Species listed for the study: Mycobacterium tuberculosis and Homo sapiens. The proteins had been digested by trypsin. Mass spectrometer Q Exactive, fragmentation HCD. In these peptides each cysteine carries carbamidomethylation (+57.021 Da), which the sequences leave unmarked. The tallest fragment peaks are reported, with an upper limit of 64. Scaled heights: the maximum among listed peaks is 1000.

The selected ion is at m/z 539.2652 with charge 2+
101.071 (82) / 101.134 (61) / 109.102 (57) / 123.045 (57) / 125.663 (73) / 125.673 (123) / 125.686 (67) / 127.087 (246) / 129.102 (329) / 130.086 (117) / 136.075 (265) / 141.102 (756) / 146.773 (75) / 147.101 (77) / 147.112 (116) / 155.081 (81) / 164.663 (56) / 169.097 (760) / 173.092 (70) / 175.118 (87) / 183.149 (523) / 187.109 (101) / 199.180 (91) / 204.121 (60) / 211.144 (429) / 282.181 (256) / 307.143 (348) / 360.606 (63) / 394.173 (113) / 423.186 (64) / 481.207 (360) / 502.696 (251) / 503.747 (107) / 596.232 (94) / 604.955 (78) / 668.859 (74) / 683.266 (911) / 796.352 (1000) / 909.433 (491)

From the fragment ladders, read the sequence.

With m/z 539.2652 and charge 2+, the precursor has a neutral mass of 1076.516 Da.

y series, read from the C-terminus, starting from water plus a proton (19.018):
y1 147.112: +128.094 = K
y2 307.143: +160.031 = C(+57.02)
y3 394.173: +87.030 = S
y4 481.207: +87.034 = S
y5 596.232: +115.025 = D
y6 683.266: +87.034 = S
y7 796.352: +113.086 = L/I
y8 909.433: +113.081 = L/I
From the last y ion up to MH+: 168.09 = maybe A + P; order not shown

The b ladder begins at 1.007 (a proton) and is read from the N-terminus:
b2 169.097: +168.090 = maybe A + P; order not shown
b3 282.181: +113.084 = L/I

From these steps alone: [168.090]LLSDSSCK. Read L as L or I.

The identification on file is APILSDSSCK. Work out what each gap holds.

168.090 = AP (calculated 168.090)
Peptide mass: 1076.517 Da (calculated).

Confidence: secure, 99%
Peak labels:
147.11  y1
307.14  y2
394.17  y3
481.21  y4
596.23  y5
683.27  y6
796.35  y7
909.43  y8
503.75  y9^2
169.10  b2
282.18  b3
129.10  y1-H2O
130.09  y1-NH3
141.10  a2
183.15  internal PI-CO
211.14  internal PI